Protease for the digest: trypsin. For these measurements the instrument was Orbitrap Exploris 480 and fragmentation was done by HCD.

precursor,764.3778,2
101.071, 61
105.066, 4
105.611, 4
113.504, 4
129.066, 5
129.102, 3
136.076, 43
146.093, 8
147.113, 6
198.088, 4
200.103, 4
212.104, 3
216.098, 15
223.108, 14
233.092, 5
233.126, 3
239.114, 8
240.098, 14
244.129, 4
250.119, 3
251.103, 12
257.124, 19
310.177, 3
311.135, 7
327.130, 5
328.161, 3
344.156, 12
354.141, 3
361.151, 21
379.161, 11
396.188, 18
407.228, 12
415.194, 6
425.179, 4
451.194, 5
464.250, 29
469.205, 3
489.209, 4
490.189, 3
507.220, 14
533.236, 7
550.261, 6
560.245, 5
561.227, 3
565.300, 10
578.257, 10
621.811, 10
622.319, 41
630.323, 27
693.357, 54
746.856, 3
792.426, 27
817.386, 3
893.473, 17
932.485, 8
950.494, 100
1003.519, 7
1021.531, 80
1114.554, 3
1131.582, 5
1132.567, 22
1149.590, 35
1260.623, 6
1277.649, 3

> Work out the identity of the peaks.
147.113 [y1 +K], 310.177 [y2 +Y], 407.228 [y3 +P], 464.250 [y4 +G], 565.300 [y5 +T], 622.319 [y6 +G], 693.357 [y7 +A], 792.426 [y8 +V], 893.473 [y9 +T], 950.494 [y10 +G], 1021.531 [y11 +A], 1149.590 [y12 +Q], 1277.649 [y13 +Q], 251.103 [b2 +YS], 379.161 [b3 +Q], 507.220 [b4 +Q], 578.257 [b5 +A], 129.102 [y1-H2O], 932.485 [y10-H2O], 1003.519 [y11-H2O], 1131.582 [y12-H2O], 1132.567 [y12-NH3], 1260.623 [y13-NH3], 630.323 [y13-H2O^2], 233.092 [b2-H2O], 361.151 [b3-H2O], 489.209 [b4-H2O], 490.189 [b4-NH3], 560.245 [b5-H2O], 561.227 [b5-NH3], 817.386 [b8-H2O], 223.108 [a2], 550.261 [a5], 129.066 [int(AG)], 198.088 [int(SQ-H2O)], 200.103 [int(QA)], 216.098 [int(SQ)], 257.124 [int(QQ)], 328.161 [int(QQA)], 344.156 [int(SQQ)], 415.194 [int(SQQA)], 101.071 [imm(Q)], 136.076 [imm(Y)]

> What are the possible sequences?
1) YSQQAGTVAGTGPYK: almost certain, 99%

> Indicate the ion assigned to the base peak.
That's y10 at m/z 950.494, in other words the last 10 residues (GTVAGTGPYK), charge 1+.

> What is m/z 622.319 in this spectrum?
At m/z 622.319 the ion is y6, which denotes the last 6 residues (GTGPYK), charge 1+.